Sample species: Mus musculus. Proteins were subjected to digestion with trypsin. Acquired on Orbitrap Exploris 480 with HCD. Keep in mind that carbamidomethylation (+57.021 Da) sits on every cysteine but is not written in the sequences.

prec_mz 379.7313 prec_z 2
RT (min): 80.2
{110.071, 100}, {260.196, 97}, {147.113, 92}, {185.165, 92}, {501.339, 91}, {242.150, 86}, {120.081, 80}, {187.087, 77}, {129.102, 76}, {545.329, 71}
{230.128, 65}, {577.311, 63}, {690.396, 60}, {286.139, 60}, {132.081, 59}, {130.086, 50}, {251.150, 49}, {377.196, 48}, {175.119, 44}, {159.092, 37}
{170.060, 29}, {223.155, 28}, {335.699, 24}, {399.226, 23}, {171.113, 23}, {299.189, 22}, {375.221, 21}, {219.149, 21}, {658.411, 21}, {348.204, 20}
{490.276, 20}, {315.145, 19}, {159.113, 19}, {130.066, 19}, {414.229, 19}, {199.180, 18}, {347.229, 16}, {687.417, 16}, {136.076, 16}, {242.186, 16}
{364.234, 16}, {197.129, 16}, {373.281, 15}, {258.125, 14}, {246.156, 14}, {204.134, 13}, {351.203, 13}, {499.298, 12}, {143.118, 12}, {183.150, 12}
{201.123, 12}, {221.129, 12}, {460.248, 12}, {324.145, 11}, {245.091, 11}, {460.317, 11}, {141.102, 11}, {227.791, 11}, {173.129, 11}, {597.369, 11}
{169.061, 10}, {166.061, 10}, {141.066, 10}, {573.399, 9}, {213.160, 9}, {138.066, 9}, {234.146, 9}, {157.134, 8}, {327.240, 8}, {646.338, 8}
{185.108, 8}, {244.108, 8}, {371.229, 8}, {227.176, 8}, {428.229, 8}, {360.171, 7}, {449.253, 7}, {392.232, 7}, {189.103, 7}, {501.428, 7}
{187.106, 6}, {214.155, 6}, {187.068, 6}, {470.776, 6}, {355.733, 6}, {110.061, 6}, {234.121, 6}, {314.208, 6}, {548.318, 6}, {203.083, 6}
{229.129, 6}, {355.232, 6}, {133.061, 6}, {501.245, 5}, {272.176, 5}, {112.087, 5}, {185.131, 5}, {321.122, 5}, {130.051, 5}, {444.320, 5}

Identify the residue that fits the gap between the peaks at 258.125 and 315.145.
The interval measures 57.020 and matches glycine (G), residue mass 57.021.

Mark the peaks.
ion	m/z
y1	147.113
y2	260.196
y3	373.281
y4	444.320
y5	501.339
y6	687.417
b2	258.125
b3	315.145
y1-H2O	129.102
y1-NH3	130.086
y2-H2O	242.186
y6-NH3++	335.699
a2	230.128
internal GAL	242.150
internal GALI	355.232
internal WGAL	428.229
imm(W)	159.092

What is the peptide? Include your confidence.
AWGALIK - high, 99%

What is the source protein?
Nuclear cap-binding protein subunit 3 (Ncbp3, Q8BZR9), residues 575 to 581.

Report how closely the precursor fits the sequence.
The m/z calculates to 379.7316, so the error is -0.8 ppm.

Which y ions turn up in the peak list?
y1, y2, y3, y4, y5 and y6.